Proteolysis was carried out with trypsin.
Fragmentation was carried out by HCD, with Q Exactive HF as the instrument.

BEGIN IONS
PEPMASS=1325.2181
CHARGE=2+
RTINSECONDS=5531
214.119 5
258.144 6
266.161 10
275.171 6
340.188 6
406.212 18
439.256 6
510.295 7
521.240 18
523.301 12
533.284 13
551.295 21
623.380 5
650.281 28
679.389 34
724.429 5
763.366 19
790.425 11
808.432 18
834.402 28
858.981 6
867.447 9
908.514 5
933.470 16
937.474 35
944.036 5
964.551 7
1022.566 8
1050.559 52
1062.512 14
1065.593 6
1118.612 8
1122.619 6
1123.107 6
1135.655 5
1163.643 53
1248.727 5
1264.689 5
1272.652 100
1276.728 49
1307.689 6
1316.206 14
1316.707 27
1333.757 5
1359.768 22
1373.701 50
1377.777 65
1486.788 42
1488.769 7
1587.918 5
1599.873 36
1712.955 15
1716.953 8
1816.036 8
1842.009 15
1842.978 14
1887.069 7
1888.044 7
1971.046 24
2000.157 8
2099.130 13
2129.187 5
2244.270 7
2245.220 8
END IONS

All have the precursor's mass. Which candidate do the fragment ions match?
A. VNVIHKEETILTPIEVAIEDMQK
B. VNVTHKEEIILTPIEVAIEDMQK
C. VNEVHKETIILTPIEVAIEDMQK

B

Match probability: 0.99
Annotation: b(2) = 214.119, y(2)-NH3 = 258.144, int. HK = 266.161, y(2) = 275.171, int. PIE = 340.188, y(3) = 406.212, int. PIEV = 439.256, int. PIEVA = 510.295, y(4) = 521.240, a(5) = 523.301, b(5)-H2O = 533.284, b(5) = 551.295, int. PIEVAI = 623.380, y(5) = 650.281, b(6) = 679.389, y(6) = 763.366, b(7)-H2O = 790.425, b(7) = 808.432, y(7) = 834.402, b(15)²⁺ = 858.981, b(16)²⁺ = 908.514, y(8) = 933.470, b(8) = 937.474, b(17)²⁺ = 944.036, a(9) = 1022.566, b(9) = 1050.559, y(9) = 1062.512, b(20)²⁺ = 1122.619, a(10) = 1135.655, b(10) = 1163.643, a(11) = 1248.727, y(11) = 1272.652, b(11) = 1276.728, parent-H2O²⁺ = 1316.206, parent-NH3²⁺ = 1316.707, b(12)-H2O = 1359.768, y(12) = 1373.701, b(12) = 1377.777, y(13) = 1486.788, b(14) = 1587.918, y(14) = 1599.873, y(15) = 1712.955, b(15) = 1716.953, b(16) = 1816.036, y(16) = 1842.009, b(17) = 1887.069, y(17) = 1971.046, b(18) = 2000.157, y(18) = 2099.130, b(19) = 2129.187